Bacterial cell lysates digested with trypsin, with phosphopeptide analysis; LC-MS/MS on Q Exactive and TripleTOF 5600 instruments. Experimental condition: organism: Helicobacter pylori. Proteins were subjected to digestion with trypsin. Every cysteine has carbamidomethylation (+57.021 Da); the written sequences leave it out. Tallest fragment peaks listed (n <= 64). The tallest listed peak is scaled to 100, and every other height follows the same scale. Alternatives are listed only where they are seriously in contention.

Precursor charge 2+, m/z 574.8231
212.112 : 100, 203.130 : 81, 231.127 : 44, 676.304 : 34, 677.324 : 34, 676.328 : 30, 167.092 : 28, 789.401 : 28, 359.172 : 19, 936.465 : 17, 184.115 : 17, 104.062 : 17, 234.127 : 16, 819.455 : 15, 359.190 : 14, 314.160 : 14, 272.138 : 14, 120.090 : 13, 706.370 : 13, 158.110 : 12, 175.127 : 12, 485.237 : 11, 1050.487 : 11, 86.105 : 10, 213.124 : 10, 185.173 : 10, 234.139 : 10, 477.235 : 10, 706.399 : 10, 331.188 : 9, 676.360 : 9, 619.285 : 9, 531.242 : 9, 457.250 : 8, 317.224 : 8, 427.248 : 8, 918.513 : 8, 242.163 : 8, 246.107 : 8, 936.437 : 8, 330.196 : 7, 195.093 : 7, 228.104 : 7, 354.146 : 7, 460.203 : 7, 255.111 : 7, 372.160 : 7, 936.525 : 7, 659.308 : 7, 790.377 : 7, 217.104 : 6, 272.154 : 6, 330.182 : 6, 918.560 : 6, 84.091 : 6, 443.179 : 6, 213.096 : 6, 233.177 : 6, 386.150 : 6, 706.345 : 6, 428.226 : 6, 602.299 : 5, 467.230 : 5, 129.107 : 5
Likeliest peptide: MVVLGSTGSIGK
Reliability: 90%
Mods: none
Explained intensity: 6%
Bond coverage: 4 of 11
Protein match: 1-deoxy-D-xylulose 5-phosphate reductoisomerase (dxr, P56139)
Location: 1-12
Organism: Helicobacter pylori
Residues the ladder does not order: M1-V2, G5-S9, I10-K12
Interpreted peaks:
y9: 819.455
y8: 706.370
y3: 317.224
y10: 918.513
b3: 330.182